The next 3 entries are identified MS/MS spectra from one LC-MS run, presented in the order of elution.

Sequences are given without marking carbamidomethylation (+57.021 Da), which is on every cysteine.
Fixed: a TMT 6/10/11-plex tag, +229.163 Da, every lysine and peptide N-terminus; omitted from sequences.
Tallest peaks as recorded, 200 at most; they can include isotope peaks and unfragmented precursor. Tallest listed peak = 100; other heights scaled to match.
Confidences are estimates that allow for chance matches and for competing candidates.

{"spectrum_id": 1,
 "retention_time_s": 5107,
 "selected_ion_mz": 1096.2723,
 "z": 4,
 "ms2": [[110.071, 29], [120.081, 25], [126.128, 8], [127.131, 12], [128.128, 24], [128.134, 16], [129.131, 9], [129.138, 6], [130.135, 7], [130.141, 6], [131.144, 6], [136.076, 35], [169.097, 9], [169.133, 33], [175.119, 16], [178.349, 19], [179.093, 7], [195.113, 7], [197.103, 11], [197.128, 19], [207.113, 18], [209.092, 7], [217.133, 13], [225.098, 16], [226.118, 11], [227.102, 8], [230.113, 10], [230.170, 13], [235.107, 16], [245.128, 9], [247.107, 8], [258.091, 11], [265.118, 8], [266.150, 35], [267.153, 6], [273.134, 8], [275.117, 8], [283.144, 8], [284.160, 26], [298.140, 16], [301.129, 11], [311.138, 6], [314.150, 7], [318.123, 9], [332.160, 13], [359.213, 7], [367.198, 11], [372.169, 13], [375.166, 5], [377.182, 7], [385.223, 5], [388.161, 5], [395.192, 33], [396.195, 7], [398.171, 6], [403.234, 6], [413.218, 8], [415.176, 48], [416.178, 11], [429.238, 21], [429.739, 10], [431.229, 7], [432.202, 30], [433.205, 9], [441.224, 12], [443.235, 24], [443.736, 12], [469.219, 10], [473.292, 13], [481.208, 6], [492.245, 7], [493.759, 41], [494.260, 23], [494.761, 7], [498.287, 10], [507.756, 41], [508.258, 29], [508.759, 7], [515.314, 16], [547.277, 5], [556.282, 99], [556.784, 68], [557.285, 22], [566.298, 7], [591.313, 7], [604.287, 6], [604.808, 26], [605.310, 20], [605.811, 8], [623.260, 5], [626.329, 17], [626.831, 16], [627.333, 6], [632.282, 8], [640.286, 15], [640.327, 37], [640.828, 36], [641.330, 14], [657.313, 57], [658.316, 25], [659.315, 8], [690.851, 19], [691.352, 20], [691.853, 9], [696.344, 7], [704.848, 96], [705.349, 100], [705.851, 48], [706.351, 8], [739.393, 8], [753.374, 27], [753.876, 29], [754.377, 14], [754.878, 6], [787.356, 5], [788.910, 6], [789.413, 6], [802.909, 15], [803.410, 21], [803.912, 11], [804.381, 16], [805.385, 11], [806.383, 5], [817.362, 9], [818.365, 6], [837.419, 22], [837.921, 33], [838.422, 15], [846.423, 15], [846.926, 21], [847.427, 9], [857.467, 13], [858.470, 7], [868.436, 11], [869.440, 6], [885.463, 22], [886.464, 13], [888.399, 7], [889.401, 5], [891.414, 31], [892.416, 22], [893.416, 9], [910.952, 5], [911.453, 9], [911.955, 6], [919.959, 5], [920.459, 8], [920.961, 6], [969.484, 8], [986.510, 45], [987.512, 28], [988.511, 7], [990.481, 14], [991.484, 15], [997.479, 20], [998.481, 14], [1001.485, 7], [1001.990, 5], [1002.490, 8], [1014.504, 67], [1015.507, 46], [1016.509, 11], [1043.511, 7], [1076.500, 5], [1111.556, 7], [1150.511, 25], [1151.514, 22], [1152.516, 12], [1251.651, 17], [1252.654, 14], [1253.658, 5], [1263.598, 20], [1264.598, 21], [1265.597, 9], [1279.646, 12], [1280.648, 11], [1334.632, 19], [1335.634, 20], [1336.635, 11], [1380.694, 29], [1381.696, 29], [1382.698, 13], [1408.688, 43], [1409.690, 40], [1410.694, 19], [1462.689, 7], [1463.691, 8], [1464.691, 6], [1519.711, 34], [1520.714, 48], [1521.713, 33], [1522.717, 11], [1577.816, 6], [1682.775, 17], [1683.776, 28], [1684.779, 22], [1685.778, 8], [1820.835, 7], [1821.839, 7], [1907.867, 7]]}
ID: ERPGSEEPPAEPVSFYTQPFSHYGQALCVSFPQPCR picked at isotope +1, 90%
Backbone bonds with an ion: 25 of 35 | Protein: Aminopeptidase B (RNPEP, Q9H4A4) | Organism: Homo sapiens | Residues the ladder does not order: P3-E6, T17-H22, P32-Q33, P34-C35
Annotation: 110.07 (imm. H) | 120.08 (imm. F) | 126.13 (tag reporter) | 127.13 (tag reporter) | 128.13 (tag reporter) | 128.13 (tag reporter) | 129.13 (tag reporter) | 129.14 (tag reporter) | 130.14 (tag reporter) | 130.14 (tag reporter) | 131.14 (tag reporter) | 136.08 (imm. Y) | 169.10 (PA internal) | 169.13 (PV-CO internal) | 175.12 (y1) | 195.11 (PP internal) | 197.10 (SH-CO internal) | 197.13 (PV internal) | 207.11 (SF-CO internal) | 209.09 (EP-H2O internal) | 217.13 (PF-CO internal) | 225.10 (SH internal) | 226.12 (QP internal) | 227.10 (EP internal) | 230.11 (TQ internal) | 230.17 (cleaved tag) | 235.11 (SF internal) | 245.13 (PF internal) | 247.11 (YT-H2O internal) | 258.09 (PC internal) | 265.12 (YT internal) | 266.15 (PPA internal) | 267.15 (PPA internal 13C) | 273.13 (HY-CO internal) | 283.14 (FY-CO internal) | 284.16 (PVS internal) | 298.14 (PAE internal) | 301.13 (HY internal) | 311.14 (FY internal) | 314.15 (PFS-H2O internal) | 318.12 (y2-NH3) | 332.16 (PFS internal) | 359.21 (b1) | 372.17 (FSH internal) | 388.16 (SHY internal) | 395.19 (EPPA internal) | 396.20 (EPPA internal 13C) | 398.17 (SFY internal) | 415.18 (y3-NH3) | 416.18 (y3-NH3 13C) | 431.23 (PVSF internal) | 432.20 (y3) | 433.21 (y3 13C) | 443.24 (b6(2+)) | 443.74 (b6(2+) 13C) | 469.22 (PFSH internal) | 492.25 (PPAEP internal) | 494.26 (PAEPV internal) | 498.29 (b2-NH3) | 507.76 (b7(2+)) | 508.26 (b7(2+) 13C) | 508.76 (b7(2+) 13C2) | 515.31 (b2) | 547.28 (b8-H2O(2+)) | 556.28 (b8(2+)) | 556.78 (b8(2+) 13C) | 557.29 (b8(2+) 13C2) | 591.31 (PPAEPV internal) | 604.81 (b9(2+)) | 605.31 (b9(2+) 13C) | 605.81 (b9(2+) 13C2) | 632.28 (PFSHY internal) | 640.29 (y5-NH3) | 640.33 (b10(2+)) | 640.83 (b10(2+) 13C) | 641.33 (b10(2+) 13C2) | 657.31 (y5) | 658.32 (y5 13C) | 659.32 (y5 13C2) | 704.85 (b11(2+)) | 705.35 (b11(2+) 13C) | 705.85 (b11(2+) 13C2) | 706.35 (b11(2+) 13C3) | 739.39 (b5-NH3) | 753.37 (b12(2+)) | 753.88 (b12(2+) 13C) | 754.38 (b12(2+) 13C2) | 754.88 (b12(2+) 13C3) | 787.36 (y6-NH3) | 802.91 (b13(2+)) | 803.41 (b13(2+) 13C) | 803.91 (b13(2+) 13C2) | 804.38 (y6) | 805.39 (y6 13C) | 806.38 (y6 13C2) | 837.42 (b14-H2O(2+)) | 837.92 (b14-H2O(2+) 13C) | 838.42 (b14-H2O(2+) 13C2) | 846.42 (b14(2+)) | 846.93 (b14(2+) 13C) | 847.43 (b14(2+) 13C2) | 857.47 (a6) | 858.47 (a6 13C) | 868.44 (b6-NH3) | 869.44 (b6-NH3 13C) | 885.46 (b6) | 886.46 (b6 13C) | 891.41 (y7) | 892.42 (y7 13C) | 893.42 (y7 13C2) | 910.95 (b15-H2O(2+)) | 911.45 (b15-NH3(2+)) | 911.96 (b15-NH3(2+) 13C) | 919.96 (b15(2+)) | 920.46 (b15(2+) 13C) | 920.96 (b15(2+) 13C2) | 986.51 (a7) | 987.51 (a7 13C) | 988.51 (a7 13C2) | 990.48 (y8) | 991.48 (y8 13C) | 997.48 (b7-NH3) | 998.48 (b7-NH3 13C) | 1001.49 (b16(2+)) | 1001.99 (b16(2+) 13C) | 1002.49 (b16(2+) 13C2) | 1014.50 (b7) | 1015.51 (b7 13C) | 1016.51 (b7 13C2) | 1111.56 (b8) | 1150.51 (y9) | 1151.51 (y9 13C) | 1152.52 (y9 13C2) | 1251.65 (a10) | 1252.65 (a10 13C) | 1253.66 (a10 13C2) | 1263.60 (y10) | 1264.60 (y10 13C) | 1265.60 (y10 13C2) | 1279.65 (b10) | 1280.65 (b10 13C) | 1334.63 (y11) | 1335.63 (y11 13C) | 1336.64 (y11 13C2) | 1380.69 (a11) | 1381.70 (a11 13C) | 1382.70 (a11 13C2) | 1408.69 (b11) | 1409.69 (b11 13C) | 1410.69 (b11 13C2) | 1462.69 (y12) | 1463.69 (y12 13C) | 1464.69 (y12 13C2) | 1519.71 (y13) | 1520.71 (y13 13C) | 1521.71 (y13 13C2) | 1522.72 (y13 13C3) | 1682.78 (y14) | 1683.78 (y14 13C) | 1684.78 (y14 13C2) | 1685.78 (y14 13C3)

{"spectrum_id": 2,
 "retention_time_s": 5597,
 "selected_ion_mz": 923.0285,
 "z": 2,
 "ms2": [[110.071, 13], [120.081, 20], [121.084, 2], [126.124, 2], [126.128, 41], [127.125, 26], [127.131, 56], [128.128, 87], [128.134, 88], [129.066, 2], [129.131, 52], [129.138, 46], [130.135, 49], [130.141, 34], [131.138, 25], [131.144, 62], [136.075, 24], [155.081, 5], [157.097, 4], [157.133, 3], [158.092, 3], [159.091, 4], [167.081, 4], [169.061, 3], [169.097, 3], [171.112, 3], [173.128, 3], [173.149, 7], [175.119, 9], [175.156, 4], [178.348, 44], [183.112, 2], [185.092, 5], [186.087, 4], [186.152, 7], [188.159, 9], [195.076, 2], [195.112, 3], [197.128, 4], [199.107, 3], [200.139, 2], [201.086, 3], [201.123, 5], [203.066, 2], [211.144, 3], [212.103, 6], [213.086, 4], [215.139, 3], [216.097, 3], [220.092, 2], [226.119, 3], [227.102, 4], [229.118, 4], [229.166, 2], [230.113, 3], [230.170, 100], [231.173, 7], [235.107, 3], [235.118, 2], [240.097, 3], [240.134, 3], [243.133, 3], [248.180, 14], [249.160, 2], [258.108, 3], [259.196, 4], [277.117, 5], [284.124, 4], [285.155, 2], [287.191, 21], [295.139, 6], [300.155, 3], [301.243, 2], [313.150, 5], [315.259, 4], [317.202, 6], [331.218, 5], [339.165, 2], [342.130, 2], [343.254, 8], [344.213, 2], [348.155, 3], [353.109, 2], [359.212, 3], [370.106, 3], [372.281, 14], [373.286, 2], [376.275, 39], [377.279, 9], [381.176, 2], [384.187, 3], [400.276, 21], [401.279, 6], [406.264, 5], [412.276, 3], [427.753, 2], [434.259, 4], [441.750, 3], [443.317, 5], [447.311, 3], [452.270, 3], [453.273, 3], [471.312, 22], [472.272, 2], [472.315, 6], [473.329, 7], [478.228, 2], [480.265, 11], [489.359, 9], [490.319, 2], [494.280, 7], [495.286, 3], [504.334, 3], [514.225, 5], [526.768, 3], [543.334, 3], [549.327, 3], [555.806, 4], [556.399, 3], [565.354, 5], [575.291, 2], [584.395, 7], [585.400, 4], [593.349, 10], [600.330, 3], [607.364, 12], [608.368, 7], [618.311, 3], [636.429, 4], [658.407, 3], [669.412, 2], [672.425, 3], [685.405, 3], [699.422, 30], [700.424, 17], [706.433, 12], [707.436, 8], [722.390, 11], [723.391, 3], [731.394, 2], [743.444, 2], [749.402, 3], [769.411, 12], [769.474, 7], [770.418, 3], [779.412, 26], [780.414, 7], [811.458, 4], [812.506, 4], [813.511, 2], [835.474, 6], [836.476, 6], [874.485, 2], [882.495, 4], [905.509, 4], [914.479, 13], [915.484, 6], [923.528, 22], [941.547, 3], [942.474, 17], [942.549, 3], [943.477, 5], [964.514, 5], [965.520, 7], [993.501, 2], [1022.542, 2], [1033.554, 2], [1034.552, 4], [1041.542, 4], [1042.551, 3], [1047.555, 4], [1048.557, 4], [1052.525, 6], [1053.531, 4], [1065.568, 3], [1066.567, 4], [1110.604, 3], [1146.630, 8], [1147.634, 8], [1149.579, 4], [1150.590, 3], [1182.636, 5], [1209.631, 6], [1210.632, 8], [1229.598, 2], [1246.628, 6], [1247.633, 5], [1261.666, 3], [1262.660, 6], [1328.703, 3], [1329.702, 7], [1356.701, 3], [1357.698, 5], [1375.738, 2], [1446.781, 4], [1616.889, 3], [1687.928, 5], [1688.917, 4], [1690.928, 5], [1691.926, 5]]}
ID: GLALDLED(-18.01)GNFLK, 85%; else other, 15%
Precursor error: -1.4 ppm | Backbone bonds with an ion: 10 of 12 | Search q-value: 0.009 | Protein: 5'-nucleotidase domain-containing protein 1 (NT5DC1, Q5TFE4) | Organism: Homo sapiens | Residues the ladder does not order: D8-N10
Annotation: 120.08 (imm. F) | 121.08 (imm. F 13C) | 126.12 (tag reporter) | 126.13 (tag reporter) | 127.13 (tag reporter) | 127.13 (tag reporter) | 128.13 (tag reporter) | 128.13 (tag reporter) | 129.13 (tag reporter) | 129.14 (tag reporter) | 130.14 (tag reporter) | 130.14 (tag reporter) | 131.14 (tag reporter) | 131.14 (tag reporter) | 230.17 (cleaved tag) | 231.17 (cleaved tag 13C) | 259.20 (a1) | 287.19 (b1) | 300.16 (ALD internal) | 372.28 (a2) | 373.29 (a2 13C) | 376.28 (y1) | 377.28 (y1 13C) | 400.28 (b2) | 401.28 (b2 13C) | 443.32 (a3) | 471.31 (b3) | 472.32 (b3 13C) | 489.36 (y2) | 556.40 (a4) | 584.40 (b4) | 585.40 (b4 13C) | 636.43 (y3) | 699.42 (b5) | 700.42 (b5 13C) | 812.51 (b6) | 813.51 (b6 13C) | 941.55 (b7) | 942.55 (b7 13C) | 1033.55 (y7) | 1146.63 (y8) | 1147.63 (y8 13C) | 1209.63 (b10) | 1210.63 (b10 13C) | 1261.67 (y9) | 1328.70 (a11) | 1356.70 (b11) | 1357.70 (b11 13C)

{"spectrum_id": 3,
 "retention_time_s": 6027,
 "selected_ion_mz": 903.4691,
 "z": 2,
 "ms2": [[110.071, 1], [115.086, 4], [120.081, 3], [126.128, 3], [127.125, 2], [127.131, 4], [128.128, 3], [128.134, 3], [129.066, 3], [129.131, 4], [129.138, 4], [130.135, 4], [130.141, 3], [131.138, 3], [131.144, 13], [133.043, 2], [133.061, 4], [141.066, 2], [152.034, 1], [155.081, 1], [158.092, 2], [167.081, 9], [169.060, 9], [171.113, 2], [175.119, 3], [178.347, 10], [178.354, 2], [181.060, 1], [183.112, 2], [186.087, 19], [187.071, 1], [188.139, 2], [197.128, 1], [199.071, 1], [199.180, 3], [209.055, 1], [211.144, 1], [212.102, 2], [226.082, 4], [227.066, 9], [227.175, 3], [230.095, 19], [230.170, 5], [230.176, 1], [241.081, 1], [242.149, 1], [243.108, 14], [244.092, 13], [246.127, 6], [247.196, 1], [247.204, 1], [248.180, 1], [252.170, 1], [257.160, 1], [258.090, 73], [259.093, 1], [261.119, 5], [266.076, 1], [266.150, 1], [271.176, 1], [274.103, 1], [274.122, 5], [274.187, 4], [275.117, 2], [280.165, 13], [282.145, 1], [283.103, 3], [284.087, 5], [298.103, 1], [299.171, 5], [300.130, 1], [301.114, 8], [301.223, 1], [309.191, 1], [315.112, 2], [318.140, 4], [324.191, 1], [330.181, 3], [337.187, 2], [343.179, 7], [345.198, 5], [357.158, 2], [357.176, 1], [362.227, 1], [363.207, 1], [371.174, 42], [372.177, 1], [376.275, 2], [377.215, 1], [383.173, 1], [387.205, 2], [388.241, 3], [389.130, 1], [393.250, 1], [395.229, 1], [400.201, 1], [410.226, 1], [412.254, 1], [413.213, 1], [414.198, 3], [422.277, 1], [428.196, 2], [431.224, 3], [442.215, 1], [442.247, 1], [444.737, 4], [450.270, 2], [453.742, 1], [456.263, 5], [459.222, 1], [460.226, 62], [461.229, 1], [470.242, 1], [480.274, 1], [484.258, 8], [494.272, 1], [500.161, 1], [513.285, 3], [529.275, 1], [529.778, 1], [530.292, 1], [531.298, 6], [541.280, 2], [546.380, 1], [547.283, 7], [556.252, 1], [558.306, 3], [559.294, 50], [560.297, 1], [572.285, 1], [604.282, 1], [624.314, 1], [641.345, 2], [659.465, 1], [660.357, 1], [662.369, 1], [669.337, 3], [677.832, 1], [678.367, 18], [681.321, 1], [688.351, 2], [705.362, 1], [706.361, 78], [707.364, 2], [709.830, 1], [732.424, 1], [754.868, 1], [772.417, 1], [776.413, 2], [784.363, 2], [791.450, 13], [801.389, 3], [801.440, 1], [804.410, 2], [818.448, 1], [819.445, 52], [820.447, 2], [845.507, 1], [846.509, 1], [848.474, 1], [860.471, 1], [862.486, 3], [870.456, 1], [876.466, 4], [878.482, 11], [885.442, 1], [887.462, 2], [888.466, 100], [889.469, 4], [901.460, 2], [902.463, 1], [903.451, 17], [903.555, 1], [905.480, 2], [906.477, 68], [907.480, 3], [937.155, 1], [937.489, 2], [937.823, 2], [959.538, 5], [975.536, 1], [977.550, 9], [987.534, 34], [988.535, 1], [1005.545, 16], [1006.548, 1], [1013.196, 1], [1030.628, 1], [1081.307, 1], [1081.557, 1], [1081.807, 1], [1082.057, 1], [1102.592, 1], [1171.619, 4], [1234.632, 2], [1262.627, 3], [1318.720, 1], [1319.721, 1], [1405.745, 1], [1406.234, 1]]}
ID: DDVFLSVPCILGQN, 99%
Precursor error: +0.2 ppm | Backbone bonds with an ion: 13 of 13 | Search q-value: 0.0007 | Protein: L-lactate dehydrogenase A chain (LDHA, P00338) | Organism: Homo sapiens | Cleavage: one end was not made by the enzyme | Residues the ladder does not order: none
Annotation: 120.08 (imm. F) | 126.13 (tag reporter) | 127.13 (tag reporter) | 127.13 (tag reporter) | 128.13 (tag reporter) | 128.13 (tag reporter) | 129.13 (tag reporter) | 129.14 (tag reporter) | 130.14 (tag reporter) | 130.14 (tag reporter) | 131.14 (tag reporter) | 131.14 (tag reporter) | 133.04 (imm. C(cam)) | 133.06 (y1) | 158.09 (GQ-CO internal) | 171.11 (LG internal) | 186.09 (GQ internal) | 197.13 (VP internal) | 199.18 (IL-CO internal) | 227.18 (IL internal) | 230.10 (PC-CO internal) | 230.17 (cleaved tag) | 243.11 (y2-H2O) | 244.09 (y2-NH3) | 246.13 (CI-CO internal) | 258.09 (PC internal) | 259.09 (PC internal 13C) | 261.12 (y2) | 274.12 (CI internal) | 299.17 (LGQ internal) | 300.13 (y3-H2O) | 301.11 (y3-NH3) | 318.14 (y3) | 345.20 (b1) | 357.16 (VPC internal) | 371.17 (PCI internal) | 372.18 (PCI internal 13C) | 387.21 (CIL internal) | 412.25 (ILGQ internal) | 413.21 (y4-H2O) | 414.20 (y4-NH3) | 431.22 (y4) | 442.22 (b2-H2O) | 460.23 (b2) | 461.23 (b2 13C) | 470.24 (VPCI internal) | 484.26 (PCIL internal) | 531.30 (a3) | 541.28 (b3-H2O) | 559.29 (b3) | 560.30 (b3 13C) | 669.34 (PCILGQ internal) | 678.37 (a4) | 688.35 (b4-H2O) | 706.36 (b4) | 707.36 (b4 13C) | 784.36 (y7-NH3) | 791.45 (a5) | 801.39 (y7) | 801.44 (b5-H2O) | 819.45 (b5) | 820.45 (b5 13C) | 878.48 (a6) | 888.47 (b6-H2O) | 889.47 (b6-H2O 13C) | 906.48 (b6) | 907.48 (b6 13C) | 977.55 (a7) | 987.53 (b7-H2O) | 988.54 (b7-H2O 13C) | 1005.55 (b7) | 1006.55 (b7 13C) | 1102.59 (b8) | 1234.63 (a9) | 1262.63 (b9)

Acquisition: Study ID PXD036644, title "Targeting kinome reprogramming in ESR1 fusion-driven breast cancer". Species listed for the study: Homo sapiens and Mus musculus. Cryo-pulverized tumors lysed in 8M urea, LysC/trypsin digested, TMT11 labelled, high-pH RP fractionated (96 to 25 fractions); Fe-NTA phosphopeptide enrichment; Easy-nLC 1200 with Orbitrap Fusion Lumos, HCD. The sample: material: patient-derived xenograft tumor; clinical group: ER-positive breast cancer; fraction: 05. Digested with trypsin. These are HCD spectra.